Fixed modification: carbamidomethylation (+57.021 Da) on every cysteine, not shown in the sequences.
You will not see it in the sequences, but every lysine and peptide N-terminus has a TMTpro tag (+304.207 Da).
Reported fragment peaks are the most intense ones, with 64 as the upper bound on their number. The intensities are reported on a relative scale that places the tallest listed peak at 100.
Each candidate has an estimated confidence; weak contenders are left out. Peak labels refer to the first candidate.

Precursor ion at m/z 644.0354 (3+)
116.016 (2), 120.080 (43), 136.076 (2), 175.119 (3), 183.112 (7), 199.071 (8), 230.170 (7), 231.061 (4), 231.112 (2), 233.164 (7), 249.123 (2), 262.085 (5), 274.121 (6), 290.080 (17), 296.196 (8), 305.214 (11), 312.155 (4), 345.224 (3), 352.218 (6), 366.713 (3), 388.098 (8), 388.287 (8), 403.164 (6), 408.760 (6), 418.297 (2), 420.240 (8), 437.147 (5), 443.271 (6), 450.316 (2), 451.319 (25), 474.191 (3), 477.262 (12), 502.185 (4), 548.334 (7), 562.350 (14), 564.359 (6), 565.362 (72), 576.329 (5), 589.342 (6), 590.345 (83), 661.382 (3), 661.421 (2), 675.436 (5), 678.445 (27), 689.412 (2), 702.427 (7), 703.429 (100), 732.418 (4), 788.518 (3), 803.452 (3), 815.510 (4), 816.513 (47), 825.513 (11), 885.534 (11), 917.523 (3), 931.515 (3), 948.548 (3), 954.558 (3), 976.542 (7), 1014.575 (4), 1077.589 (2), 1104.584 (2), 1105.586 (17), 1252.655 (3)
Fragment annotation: y1+ at 451.319 | y2+ at 565.362 | y3+ at 678.445 | y4+ at 825.513 | y5+ at 954.558 | b1+ at 420.240 | b2+ at 477.262 | b3+ at 590.345 | b4+ at 703.429 | b5+ at 816.513 | b6+ at 976.542 | b7+ at 1105.586 | b8+ at 1252.655 | y2-NH3+ at 548.334 | y3-NH3+ at 661.421 | a3+ at 562.350 | a4+ at 675.436 | a5+ at 788.518 | a6+ at 948.548 | a7+ at 1077.589 | internal CE-CO at 262.085 | internal LC at 274.121 | internal CE at 290.080 | internal LCE at 403.164 | internal CEF at 437.147 | imm F at 120.080 | whole tag at 305.214
Ranking:
  DGIILCEFINK, 99%
Calculated monoisotopic mass: 1929.0891 Da | Precursor error: -2.4 ppm | Share of listed intensity explained: 76% | Protein: Calponin-1 (CNN1, P51911) | Position in protein: 56-66 | Taxon: Homo sapiens | Neutral mass: 1929.084 Da

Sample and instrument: Organism of origin: Homo sapiens. The peptides result from digestion with trypsin. The fragmentation method was HCD, and the measurements were made on Orbitrap Exploris 480.